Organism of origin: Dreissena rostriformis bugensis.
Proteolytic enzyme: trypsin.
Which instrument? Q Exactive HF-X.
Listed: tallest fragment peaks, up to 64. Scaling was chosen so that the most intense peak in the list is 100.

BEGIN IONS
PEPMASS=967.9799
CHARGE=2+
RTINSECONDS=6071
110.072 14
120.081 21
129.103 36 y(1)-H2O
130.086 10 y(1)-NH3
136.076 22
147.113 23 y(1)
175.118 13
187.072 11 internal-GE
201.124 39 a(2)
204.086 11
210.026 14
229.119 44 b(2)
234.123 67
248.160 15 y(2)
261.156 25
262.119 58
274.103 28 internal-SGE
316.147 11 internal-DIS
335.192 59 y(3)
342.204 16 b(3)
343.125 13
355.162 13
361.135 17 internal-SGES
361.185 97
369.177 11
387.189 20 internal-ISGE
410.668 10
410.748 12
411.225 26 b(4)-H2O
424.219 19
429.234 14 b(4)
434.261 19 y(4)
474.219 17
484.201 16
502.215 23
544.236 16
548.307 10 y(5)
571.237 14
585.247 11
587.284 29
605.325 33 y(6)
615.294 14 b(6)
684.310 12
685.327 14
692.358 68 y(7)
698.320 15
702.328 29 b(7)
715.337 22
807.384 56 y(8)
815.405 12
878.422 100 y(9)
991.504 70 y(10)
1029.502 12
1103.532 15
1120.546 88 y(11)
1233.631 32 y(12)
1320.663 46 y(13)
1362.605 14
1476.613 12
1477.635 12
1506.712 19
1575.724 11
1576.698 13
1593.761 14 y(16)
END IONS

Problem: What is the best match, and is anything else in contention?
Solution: LDISGESIELADSGNVSTK
ID confidence: confident, 99%
Lower-ranked matches: none

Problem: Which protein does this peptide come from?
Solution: ADF-H domain-containing protein (DPMN_129831, A0A9D4K0W8, Dreissena polymorpha), residues 107 to 125.

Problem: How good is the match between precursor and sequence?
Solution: theoretical_mz=967.9813; error=-1.4 ppm.

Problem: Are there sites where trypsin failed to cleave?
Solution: Count: 0.